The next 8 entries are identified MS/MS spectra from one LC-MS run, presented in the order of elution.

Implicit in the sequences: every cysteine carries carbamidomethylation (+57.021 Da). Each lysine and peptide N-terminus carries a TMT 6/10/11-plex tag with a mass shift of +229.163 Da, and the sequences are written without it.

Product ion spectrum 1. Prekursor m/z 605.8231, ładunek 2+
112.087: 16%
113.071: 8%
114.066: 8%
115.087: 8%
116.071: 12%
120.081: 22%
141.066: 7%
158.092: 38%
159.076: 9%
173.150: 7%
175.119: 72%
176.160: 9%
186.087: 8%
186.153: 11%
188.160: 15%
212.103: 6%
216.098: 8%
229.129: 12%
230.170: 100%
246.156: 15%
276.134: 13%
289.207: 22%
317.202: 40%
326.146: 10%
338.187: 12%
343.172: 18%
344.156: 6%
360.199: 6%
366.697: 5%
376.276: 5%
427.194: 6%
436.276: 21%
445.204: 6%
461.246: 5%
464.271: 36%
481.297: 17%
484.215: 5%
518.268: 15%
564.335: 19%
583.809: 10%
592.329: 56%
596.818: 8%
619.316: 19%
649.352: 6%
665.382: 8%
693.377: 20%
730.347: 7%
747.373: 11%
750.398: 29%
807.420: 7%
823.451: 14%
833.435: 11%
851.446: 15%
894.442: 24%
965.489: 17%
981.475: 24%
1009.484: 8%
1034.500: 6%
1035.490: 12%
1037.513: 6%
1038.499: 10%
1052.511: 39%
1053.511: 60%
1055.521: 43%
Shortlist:
1) SFQTGTNAR (secure)
Calculated mass: 1209.6305 Da; Intensity explained: 66%; Neutral mass: 1209.632 Da; Stretches of unproven order: none
Fragment annotation: imm. R-NH3 at 112.087, imm. F at 120.081, internal TG-H2O at 141.066, y1-NH3+ at 158.092, internal TG at 159.076, y1+ at 175.119, internal NA at 186.087, internal TN at 216.098, y2-NH3+ at 229.129, cleaved tag at 230.170, y2+ at 246.156, internal FQ at 276.134, a1+ at 289.207, b1+ at 317.202, y3-NH3+ at 343.172, internal GTNA at 344.156, y3+ at 360.199, a2+ at 436.276, y4+ at 461.246, b2+ at 464.271, y5+ at 518.268, a3+ at 564.335, b3+ at 592.329, parent-H2O++ at 596.818, y6+ at 619.316, a4+ at 665.382, b4+ at 693.377, y7-NH3+ at 730.347, y7+ at 747.373, b5+ at 750.398, a6+ at 823.451, b6-H2O+ at 833.435, b6+ at 851.446, y8+ at 894.442, b7+ at 965.489

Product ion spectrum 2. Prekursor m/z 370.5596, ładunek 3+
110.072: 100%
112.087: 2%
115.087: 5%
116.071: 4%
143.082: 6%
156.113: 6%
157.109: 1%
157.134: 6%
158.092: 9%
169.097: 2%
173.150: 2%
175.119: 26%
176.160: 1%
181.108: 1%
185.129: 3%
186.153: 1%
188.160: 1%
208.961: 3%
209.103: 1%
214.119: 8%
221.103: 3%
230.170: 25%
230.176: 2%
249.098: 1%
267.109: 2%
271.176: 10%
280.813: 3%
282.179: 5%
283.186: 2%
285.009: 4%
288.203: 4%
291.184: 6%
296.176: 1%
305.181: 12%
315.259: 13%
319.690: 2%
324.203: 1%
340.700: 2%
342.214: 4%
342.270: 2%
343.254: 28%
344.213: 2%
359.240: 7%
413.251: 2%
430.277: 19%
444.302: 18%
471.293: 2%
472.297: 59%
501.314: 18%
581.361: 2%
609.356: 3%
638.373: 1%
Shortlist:
1) LEHAAALR (secure)
Calculated mass: 1108.6556 Da; Intensity explained: 89%; Neutral mass: 1108.657 Da; Stretches of unproven order: none
Fragment annotation: imm. H at 110.072, imm. R-NH3 at 112.087, internal AA-CO at 115.087, internal AA at 143.082, y1-H2O+ at 157.109, internal AL-CO at 157.134, y1-NH3+ at 158.092, y1+ at 175.119, internal HA-CO at 181.108, internal AL at 185.129, internal HA at 209.103, internal AAA at 214.119, cleaved tag at 230.170, internal EH-H2O at 249.098, internal EH at 267.109, y2-NH3+ at 271.176, y2+ at 288.203, b3-H2O++ at 296.176, b3++ at 305.181, a1+ at 315.259, y6++ at 319.690, b4++ at 340.700, y3-NH3+ at 342.214, b1+ at 343.254, y3+ at 359.240, y4-NH3+ at 413.251, y4+ at 430.277, a2+ at 444.302, b2+ at 472.297, y5+ at 501.314, a3+ at 581.361, b3+ at 609.356, y6+ at 638.373

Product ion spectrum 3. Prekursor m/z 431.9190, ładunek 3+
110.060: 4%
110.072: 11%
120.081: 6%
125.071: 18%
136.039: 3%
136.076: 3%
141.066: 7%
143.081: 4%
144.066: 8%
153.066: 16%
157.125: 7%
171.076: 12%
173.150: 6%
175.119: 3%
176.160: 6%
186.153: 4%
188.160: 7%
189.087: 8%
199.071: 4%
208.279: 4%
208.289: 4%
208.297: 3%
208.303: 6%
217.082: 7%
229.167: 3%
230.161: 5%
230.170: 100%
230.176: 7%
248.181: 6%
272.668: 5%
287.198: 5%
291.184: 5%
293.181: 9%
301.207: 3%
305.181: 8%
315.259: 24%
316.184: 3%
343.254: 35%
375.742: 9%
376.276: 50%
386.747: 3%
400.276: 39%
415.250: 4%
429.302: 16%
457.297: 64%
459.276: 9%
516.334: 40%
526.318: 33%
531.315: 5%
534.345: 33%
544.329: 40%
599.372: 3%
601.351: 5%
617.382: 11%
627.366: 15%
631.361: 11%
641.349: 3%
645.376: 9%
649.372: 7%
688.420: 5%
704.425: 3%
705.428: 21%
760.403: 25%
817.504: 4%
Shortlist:
1) IGGSTDTGK (secure)
Calculated mass: 1292.7342 Da; Intensity explained: 69%; Neutral mass: 1292.735 Da; Stretches of unproven order: T7-G8
Fragment annotation: internal ST-H2O at 171.076, internal ST at 189.087, internal TD-H2O at 199.071, internal TD at 217.082, cleaved tag at 230.170, a1+ at 315.259, y4-H2O++ at 316.184, b1+ at 343.254, y1+ at 376.276, b2+ at 400.276, a3+ at 429.302, b3+ at 457.297, y3-H2O+ at 516.334, b4-H2O+ at 526.318, y3+ at 534.345, b4+ at 544.329, a5+ at 617.382, b5-H2O+ at 627.366, y4-H2O+ at 631.361, b5+ at 645.376, y4+ at 649.372, b6+ at 760.403

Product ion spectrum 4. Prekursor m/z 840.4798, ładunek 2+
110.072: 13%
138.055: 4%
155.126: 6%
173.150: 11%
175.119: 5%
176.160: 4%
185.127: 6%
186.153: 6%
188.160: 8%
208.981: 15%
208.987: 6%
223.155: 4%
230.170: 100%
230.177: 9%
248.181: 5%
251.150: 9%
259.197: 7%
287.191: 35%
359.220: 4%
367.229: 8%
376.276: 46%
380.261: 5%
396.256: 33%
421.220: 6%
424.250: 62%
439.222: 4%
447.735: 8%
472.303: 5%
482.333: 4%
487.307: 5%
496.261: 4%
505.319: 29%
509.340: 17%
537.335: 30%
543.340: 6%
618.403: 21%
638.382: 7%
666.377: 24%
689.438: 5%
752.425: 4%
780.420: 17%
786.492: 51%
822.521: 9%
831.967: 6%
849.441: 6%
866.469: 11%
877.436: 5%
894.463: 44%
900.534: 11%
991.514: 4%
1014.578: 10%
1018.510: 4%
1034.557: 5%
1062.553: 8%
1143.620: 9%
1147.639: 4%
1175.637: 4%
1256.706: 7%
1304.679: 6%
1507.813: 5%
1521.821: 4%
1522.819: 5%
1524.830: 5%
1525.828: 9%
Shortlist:
1) GHLENNPALEK (secure)
Calculated mass: 1678.9408 Da; Intensity explained: 81%; Neutral mass: 1678.945 Da; Stretches of unproven order: none
Fragment annotation: imm. H at 110.072, internal AL at 185.127, internal HL-CO at 223.155, cleaved tag at 230.170, internal HL at 251.150, a1+ at 259.197, b1+ at 287.191, y1+ at 376.276, a2+ at 396.256, b2+ at 424.250, b6-NH3++ at 439.222, b6++ at 447.735, y2-H2O+ at 487.307, b7++ at 496.261, y2+ at 505.319, a3+ at 509.340, b3+ at 537.335, y3+ at 618.403, a4+ at 638.382, b4+ at 666.377, y4+ at 689.438, a5+ at 752.425, b5+ at 780.420, y5+ at 786.492, parent-NH3++ at 831.967, a6+ at 866.469, b6-NH3+ at 877.436, b6+ at 894.463, y6+ at 900.534, b7+ at 991.514, y7+ at 1014.578, a8+ at 1034.557, b8+ at 1062.553, y8+ at 1143.620, a9+ at 1147.639, b9+ at 1175.637, y9+ at 1256.706, b10+ at 1304.679

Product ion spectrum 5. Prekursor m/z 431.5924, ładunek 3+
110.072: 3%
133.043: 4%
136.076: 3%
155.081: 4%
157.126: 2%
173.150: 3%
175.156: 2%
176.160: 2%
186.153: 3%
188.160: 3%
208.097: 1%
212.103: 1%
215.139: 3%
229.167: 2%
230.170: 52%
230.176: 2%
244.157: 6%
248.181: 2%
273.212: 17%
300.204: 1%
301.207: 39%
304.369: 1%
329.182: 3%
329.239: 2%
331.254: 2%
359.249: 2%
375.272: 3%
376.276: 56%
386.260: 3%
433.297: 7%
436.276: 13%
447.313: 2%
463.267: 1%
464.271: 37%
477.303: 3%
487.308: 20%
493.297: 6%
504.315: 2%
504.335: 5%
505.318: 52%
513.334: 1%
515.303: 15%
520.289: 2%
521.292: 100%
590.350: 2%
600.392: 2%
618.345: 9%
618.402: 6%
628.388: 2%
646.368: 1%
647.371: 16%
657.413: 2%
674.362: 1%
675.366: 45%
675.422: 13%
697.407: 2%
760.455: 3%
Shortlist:
1) AYGPGLEK (secure)
Calculated mass: 1291.7542 Da; Intensity explained: 84%; Neutral mass: 1291.755 Da; Stretches of unproven order: none
Fragment annotation: imm. Y at 136.076, internal GP at 155.081, internal GPG at 212.103, cleaved tag at 230.170, y2-H2O++ at 244.157, a1+ at 273.212, b1+ at 301.207, y1-NH3+ at 359.249, y1+ at 376.276, a2+ at 436.276, b2+ at 464.271, y2-H2O+ at 487.308, a3+ at 493.297, y2+ at 505.318, b3+ at 521.292, a4+ at 590.350, y3-H2O+ at 600.392, b4+ at 618.345, y3+ at 618.402, a5+ at 647.371, y4-H2O+ at 657.413, b5+ at 675.366, y4+ at 675.422

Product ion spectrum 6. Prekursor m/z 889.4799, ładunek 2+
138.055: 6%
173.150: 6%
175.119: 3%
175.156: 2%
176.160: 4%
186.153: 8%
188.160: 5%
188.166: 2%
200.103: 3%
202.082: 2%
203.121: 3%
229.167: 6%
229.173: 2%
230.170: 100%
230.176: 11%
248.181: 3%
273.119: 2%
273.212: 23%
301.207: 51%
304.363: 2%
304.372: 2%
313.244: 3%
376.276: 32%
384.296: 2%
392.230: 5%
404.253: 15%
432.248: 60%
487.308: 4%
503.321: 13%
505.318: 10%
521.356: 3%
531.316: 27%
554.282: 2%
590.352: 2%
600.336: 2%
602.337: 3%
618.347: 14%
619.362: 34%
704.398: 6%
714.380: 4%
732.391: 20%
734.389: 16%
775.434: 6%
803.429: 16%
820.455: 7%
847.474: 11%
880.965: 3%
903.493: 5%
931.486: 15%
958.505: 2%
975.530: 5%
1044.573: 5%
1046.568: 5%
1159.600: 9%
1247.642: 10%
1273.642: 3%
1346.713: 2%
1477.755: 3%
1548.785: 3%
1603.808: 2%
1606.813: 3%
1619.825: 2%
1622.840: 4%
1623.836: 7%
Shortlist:
1) AMVSNAQLDNEK (secure)
Calculated mass: 1776.9446 Da; Intensity explained: 83%; Neutral mass: 1776.945 Da; Stretches of unproven order: none
Fragment annotation: internal AQ at 200.103, internal SN at 202.082, cleaved tag at 230.170, internal SNA at 273.119, a1+ at 273.212, b1+ at 301.207, y1+ at 376.276, a2+ at 404.253, b2+ at 432.248, y2-H2O+ at 487.308, a3+ at 503.321, y2+ at 505.318, b3+ at 531.316, a4+ at 590.352, b4-H2O+ at 600.336, y3-NH3+ at 602.337, b4+ at 618.347, y3+ at 619.362, a5+ at 704.398, b5-H2O+ at 714.380, b5+ at 732.391, y4+ at 734.389, a6+ at 775.434, b6+ at 803.429, y5+ at 847.474, parent-NH3++ at 880.965, a7+ at 903.493, b7+ at 931.486, y6-NH3+ at 958.505, y6+ at 975.530, b8+ at 1044.573, y7+ at 1046.568, b9+ at 1159.600, y9+ at 1247.642, b10+ at 1273.642, y10+ at 1346.713, y11+ at 1477.755

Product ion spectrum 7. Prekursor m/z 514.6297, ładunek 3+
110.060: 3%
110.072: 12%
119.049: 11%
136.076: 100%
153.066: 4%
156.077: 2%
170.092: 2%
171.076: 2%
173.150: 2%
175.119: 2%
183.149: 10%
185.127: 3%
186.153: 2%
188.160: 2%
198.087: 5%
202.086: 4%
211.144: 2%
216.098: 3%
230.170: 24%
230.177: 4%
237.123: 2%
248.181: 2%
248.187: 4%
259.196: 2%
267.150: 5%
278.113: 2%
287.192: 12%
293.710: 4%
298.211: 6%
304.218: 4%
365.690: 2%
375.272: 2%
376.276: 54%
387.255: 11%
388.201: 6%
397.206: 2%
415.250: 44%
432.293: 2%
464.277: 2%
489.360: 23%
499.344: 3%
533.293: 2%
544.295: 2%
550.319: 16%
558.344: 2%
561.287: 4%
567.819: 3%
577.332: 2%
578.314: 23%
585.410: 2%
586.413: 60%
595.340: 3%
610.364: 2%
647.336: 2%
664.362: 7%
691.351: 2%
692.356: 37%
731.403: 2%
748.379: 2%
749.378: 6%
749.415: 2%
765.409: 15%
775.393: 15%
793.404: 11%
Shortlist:
1) GQYNTYPIK (secure)
Calculated mass: 1540.8655 Da; Intensity explained: 79%; Neutral mass: 1540.867 Da; Stretches of unproven order: none
Fragment annotation: imm. Y at 136.076, internal PI-CO at 183.149, internal NT-H2O at 198.087, internal PI at 211.144, internal NT at 216.098, cleaved tag at 230.170, a1+ at 259.196, internal YN at 278.113, b1+ at 287.192, y3++ at 293.710, y1+ at 376.276, a2+ at 387.255, b2+ at 415.250, y2+ at 489.360, a3+ at 550.319, b3-NH3+ at 561.287, b3+ at 578.314, y3+ at 586.413, a4+ at 664.362, b4+ at 692.356, a5+ at 765.409, b5-H2O+ at 775.393, b5+ at 793.404

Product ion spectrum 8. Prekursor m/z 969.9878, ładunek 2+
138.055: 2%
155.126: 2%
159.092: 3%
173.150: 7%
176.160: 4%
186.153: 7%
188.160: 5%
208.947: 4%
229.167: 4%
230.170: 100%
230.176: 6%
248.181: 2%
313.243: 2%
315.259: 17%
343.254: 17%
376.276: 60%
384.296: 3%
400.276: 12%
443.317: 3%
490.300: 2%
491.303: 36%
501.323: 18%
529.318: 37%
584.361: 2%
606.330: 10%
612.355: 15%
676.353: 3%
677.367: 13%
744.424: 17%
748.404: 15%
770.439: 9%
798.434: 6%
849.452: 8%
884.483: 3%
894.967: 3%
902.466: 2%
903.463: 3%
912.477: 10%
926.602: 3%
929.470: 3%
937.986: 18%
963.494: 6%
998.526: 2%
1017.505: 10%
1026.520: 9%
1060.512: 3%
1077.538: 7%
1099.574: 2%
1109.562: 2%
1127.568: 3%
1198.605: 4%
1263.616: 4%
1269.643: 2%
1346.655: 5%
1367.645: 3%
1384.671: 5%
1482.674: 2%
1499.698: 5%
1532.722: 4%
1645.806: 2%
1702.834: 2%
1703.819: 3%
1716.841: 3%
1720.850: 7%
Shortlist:
1) LGEM[Oxidation]WNNTAADDK (secure)
Calculated mass: 1937.9559 Da; Intensity explained: 77%; Neutral mass: 1937.961 Da; Stretches of unproven order: none
Fragment annotation: imm. W at 159.092, cleaved tag at 230.170, a1+ at 315.259, b1+ at 343.254, y1+ at 376.276, b2+ at 400.276, y2+ at 491.303, a3+ at 501.323, b3+ at 529.318, y3+ at 606.330, b4-CH4SO+ at 612.355, b4+ at 676.353, y4+ at 677.367, y5+ at 748.404, b5-CH4SO+ at 798.434, y6+ at 849.452, b6-CH4SO+ at 912.477, parent-CH4SO++ at 937.986, y7+ at 963.494, b7-CH4SO+ at 1026.520, y8-NH3+ at 1060.512, y8+ at 1077.538, b8-CH4SO+ at 1127.568, b9-CH4SO+ at 1198.605, y9+ at 1263.616, b10-CH4SO+ at 1269.643, y10-CH4SO+ at 1346.655, b11-CH4SO+ at 1384.671, b12-CH4SO+ at 1499.698, y12-CH4SO+ at 1532.722

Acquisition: The biological material was derived from Homo sapiens. Sample details: run type: fraction series; material: cells; fraction: 4. For digestion, trypsin was used. Instrument: Q Exactive HF (fragmentation by HCD).